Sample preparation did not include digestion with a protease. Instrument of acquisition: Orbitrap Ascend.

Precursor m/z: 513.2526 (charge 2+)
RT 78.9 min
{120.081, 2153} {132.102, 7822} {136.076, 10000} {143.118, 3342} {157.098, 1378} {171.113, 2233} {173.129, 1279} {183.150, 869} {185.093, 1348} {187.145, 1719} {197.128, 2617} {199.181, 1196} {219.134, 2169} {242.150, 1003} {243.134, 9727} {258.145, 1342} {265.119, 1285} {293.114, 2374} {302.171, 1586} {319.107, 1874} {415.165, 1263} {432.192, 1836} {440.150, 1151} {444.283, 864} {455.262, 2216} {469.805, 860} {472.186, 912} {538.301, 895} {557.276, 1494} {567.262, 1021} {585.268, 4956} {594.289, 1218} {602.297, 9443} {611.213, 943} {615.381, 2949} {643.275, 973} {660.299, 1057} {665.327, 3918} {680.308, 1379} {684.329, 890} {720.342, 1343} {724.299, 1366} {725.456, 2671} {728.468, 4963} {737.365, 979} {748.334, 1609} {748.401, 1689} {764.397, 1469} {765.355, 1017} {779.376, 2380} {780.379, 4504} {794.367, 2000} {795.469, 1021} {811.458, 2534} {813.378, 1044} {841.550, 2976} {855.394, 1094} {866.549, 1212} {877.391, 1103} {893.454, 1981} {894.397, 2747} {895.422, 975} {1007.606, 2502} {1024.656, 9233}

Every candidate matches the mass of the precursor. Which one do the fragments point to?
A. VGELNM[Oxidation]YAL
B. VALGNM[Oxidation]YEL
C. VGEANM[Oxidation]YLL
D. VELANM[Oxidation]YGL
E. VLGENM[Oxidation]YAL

VALGNM[Oxidation]YEL, listed as B.

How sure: very strong, 99%
Assignments:
  132.102 y1
  136.076 imm. Y
  143.118 a2
  171.113 b2
  242.150 internal ALG
  243.134 y2-H2O
  319.107 internal GNM[Oxidation]
  432.192 internal LGNM[Oxidation]
  440.150 internal M[Oxidation]YE
  455.262 b5
  538.301 b6-CH4SO
  585.268 b6-NH3
  602.297 b6
  724.299 y6-H2O
  737.365 a7
  748.334 b7-NH3
  765.355 b7
  855.394 y7
  894.397 b8